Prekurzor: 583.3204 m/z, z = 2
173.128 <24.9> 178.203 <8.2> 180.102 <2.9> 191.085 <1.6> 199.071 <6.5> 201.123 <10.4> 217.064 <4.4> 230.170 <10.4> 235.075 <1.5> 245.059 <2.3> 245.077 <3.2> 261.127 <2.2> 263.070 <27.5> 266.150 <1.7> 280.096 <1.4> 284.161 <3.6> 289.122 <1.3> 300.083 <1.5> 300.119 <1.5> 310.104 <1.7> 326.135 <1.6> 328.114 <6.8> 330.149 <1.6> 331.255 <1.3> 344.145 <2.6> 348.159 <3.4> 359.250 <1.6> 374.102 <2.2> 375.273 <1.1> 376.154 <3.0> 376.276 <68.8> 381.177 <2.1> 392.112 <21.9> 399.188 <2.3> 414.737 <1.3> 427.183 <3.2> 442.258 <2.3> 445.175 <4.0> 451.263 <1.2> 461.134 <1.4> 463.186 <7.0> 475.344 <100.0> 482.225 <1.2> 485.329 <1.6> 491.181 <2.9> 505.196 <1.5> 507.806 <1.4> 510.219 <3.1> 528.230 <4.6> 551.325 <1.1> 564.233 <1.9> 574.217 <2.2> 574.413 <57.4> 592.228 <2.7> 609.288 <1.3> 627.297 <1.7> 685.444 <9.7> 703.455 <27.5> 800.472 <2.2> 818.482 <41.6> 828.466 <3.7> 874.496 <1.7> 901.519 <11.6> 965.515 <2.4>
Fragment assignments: y2 (475.344), y1 (376.276), y3 (574.413), y5 (818.482), int. M(+15.99)D (263.070), y4 (703.455), a2 (173.128), int. M(+15.99)DE (392.112), y6-CH4SO (901.519), b2 (201.123), cleaved tag (230.170), y4-H2O (685.444), b4 (463.186), b5-CH4SO (528.230), b4-H2O (445.175), b3-CH4SO (284.161), b3 (348.159), int. DE (245.077), int. LM(+15.99)D (376.154), int. M(+15.99)DEV (491.181), b5 (592.228), int. DEV (344.145), y6 (965.515), b4-CH4SO (399.188), int. M(+15.99)DE-H2O (374.102), b5-H2O (574.217), int. LM(+15.99) (261.127), y5-H2O (800.472), a5 (564.233), b6-CH4SO (627.297), y1-NH3 (359.250), b3-H2O (330.149), int. DEV-H2O (326.135), int. M(+15.99)D-CO (235.075), int. LM(+15.99)DE (505.196), p-CH4SO++ (551.325)
Call: SLM(+15.99)DEVVK(+229.16) - near certain
Chemical formula: C47[13C]4H89N10[15N]O17S
Calculated mass: 1164.6263 Da
Explained intensity: 87%
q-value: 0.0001
Taxon: Mus musculus
Observed mass: 1164.626 Da

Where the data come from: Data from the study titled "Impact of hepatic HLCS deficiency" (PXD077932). The sample was obtained from Mus musculus. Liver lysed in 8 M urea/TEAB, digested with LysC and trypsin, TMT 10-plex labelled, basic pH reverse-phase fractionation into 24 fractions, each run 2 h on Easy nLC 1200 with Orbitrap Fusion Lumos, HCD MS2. Digested with trypsin. Mass spectrometer: Orbitrap Fusion Lumos. Fragmentation method: HCD.